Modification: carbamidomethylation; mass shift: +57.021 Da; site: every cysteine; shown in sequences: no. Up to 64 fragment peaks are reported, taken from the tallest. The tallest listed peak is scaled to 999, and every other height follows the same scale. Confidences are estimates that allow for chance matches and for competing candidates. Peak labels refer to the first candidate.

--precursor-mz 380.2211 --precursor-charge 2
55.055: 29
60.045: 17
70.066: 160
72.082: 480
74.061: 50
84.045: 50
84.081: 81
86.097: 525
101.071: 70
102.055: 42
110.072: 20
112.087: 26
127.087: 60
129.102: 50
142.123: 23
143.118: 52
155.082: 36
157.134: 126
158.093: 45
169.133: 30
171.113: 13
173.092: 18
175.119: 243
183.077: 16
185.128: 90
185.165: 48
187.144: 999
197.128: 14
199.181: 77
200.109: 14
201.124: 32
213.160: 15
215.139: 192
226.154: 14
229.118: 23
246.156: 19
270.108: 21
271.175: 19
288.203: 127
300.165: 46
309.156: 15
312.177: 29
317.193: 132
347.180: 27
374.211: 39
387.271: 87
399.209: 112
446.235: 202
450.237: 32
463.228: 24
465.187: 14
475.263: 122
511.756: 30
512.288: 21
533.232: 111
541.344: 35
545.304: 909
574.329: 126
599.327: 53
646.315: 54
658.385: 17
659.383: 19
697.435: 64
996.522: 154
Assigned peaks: y_1 +R (175.119), y_2 +A (246.156), y_3 +A (317.193), y_4 +E (446.235), y_5 +V (545.304), y_6 +I (658.385), b_2 +TI (215.139), y_1-NH3 (158.093), y_3-NH3 (300.165), b_2-H2O (197.128), a_1 (74.061), a_2 (187.144), int(IV-CO) (185.165), int(VE-CO) (201.124), int(IV) (213.160), int(VE) (229.118), imm. V (72.082), imm. E-H2O (84.045), imm. L/I (86.097), imm. E (102.055), imm. R-NH3 (112.087)
Match: TIVEAAR, probability 99%
Calculated monoisotopic mass: 758.4287 Da | Error: -1.3 ppm | Bond coverage: 6 of 6 | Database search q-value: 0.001

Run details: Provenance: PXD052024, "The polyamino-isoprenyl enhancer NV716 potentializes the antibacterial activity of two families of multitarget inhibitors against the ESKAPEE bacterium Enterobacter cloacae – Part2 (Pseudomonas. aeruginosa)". Sample organism: Pseudomonas aeruginosa BWHPSA046. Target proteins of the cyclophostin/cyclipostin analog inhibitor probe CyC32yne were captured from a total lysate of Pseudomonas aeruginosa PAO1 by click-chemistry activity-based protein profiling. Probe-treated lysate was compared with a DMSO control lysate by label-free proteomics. Experimental condition: strain: PAO1; material: total cell lysate; extract: streptavidin enrichment of desthiobiotin-clicked proteins. Digestion: trypsin. Spectra from Q Exactive Plus. Charge deconvolution was applied to those fragments whose charge was readable.